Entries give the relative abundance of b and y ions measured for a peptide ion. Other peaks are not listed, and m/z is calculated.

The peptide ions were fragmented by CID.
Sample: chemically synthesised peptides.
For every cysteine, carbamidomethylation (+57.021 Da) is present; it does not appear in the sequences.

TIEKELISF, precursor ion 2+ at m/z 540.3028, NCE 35
productMz=166.086 I=0.17 label=y1, productMz=215.139 I=0.24 label=b2, productMz=253.118 I=0.62 label=y2,
productMz=344.182 I=0.03 label=b3, productMz=366.202 I=0.12 label=y3, productMz=414.247 I=0.02 label=b7 2+,
productMz=457.763 I=0.28 label=b8 2+, productMz=472.277 I=0.02 label=b4, productMz=479.286 I=0.04 label=y4,
productMz=489.779 I=0.02 label=y8 2+, productMz=601.319 I=0.03 label=b5, productMz=608.329 I=0.01 label=y5,
productMz=714.403 I=0.17 label=b6, productMz=736.424 I=0.08 label=y6, productMz=827.487 I=1.00 label=b7,
productMz=865.467 I=0.93 label=y7, productMz=914.519 I=0.24 label=b8

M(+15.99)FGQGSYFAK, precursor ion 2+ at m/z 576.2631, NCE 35
productMz=218.150 I=0.08 label=y2, productMz=295.111 I=0.39 label=b2, productMz=352.133 I=0.15 label=b3,
productMz=365.218 I=0.19 label=y3, productMz=429.211 I=0.01 label=y8 2+, productMz=480.191 I=0.31 label=b4,
productMz=502.745 I=0.07 label=y9 2+, productMz=528.282 I=0.14 label=y4, productMz=537.213 I=0.07 label=b5,
productMz=615.314 I=0.32 label=y5, productMz=624.245 I=0.03 label=b6, productMz=672.335 I=0.72 label=y6,
productMz=787.308 I=0.06 label=b7, productMz=800.394 I=0.24 label=y7, productMz=857.415 I=1.00 label=y8,
productMz=934.376 I=0.08 label=b8, productMz=1004.484 I=0.14 label=y9, productMz=1005.413 I=0.14 label=b9

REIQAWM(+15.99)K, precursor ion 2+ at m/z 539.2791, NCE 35
productMz=264.150 I=0.02 label=b4 2+, productMz=276.136 I=0.09 label=y4 2+, productMz=286.151 I=0.06 label=b2,
productMz=294.148 I=0.28 label=y2, productMz=392.709 I=0.16 label=b6 2+, productMz=399.235 I=0.13 label=b3,
productMz=466.226 I=0.18 label=b7 2+, productMz=480.228 I=0.17 label=y3, productMz=527.294 I=0.30 label=b4,
productMz=551.265 I=0.11 label=y4, productMz=598.331 I=0.58 label=b5, productMz=679.323 I=0.04 label=y5,
productMz=784.410 I=1.00 label=b6, productMz=792.407 I=0.06 label=y6, productMz=921.450 I=0.05 label=y7,
productMz=931.445 I=0.67 label=b7

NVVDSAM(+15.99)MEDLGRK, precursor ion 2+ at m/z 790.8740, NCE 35
productMz=313.187 I=0.19 label=b3, productMz=360.235 I=0.12 label=y3, productMz=428.214 I=0.12 label=b4,
productMz=473.319 I=0.75 label=y4, productMz=515.246 I=0.12 label=b5, productMz=577.271 I=0.38 label=y10 2+,
productMz=586.283 I=0.06 label=b6, productMz=588.346 I=0.25 label=y5, productMz=634.784 I=0.25 label=y11 2+,
productMz=684.318 I=1.00 label=y12 2+, productMz=717.389 I=0.31 label=y6, productMz=733.319 I=0.25 label=b7,
productMz=848.429 I=0.31 label=y7, productMz=864.359 I=0.12 label=b8, productMz=993.402 I=0.12 label=b9,
productMz=995.465 I=0.25 label=y8, productMz=1066.502 I=0.25 label=y9, productMz=1108.429 I=0.31 label=b10,
productMz=1153.534 I=0.44 label=y10, productMz=1268.561 I=0.38 label=y11, productMz=1367.629 I=0.19 label=y12,
productMz=1434.635 I=0.12 label=b13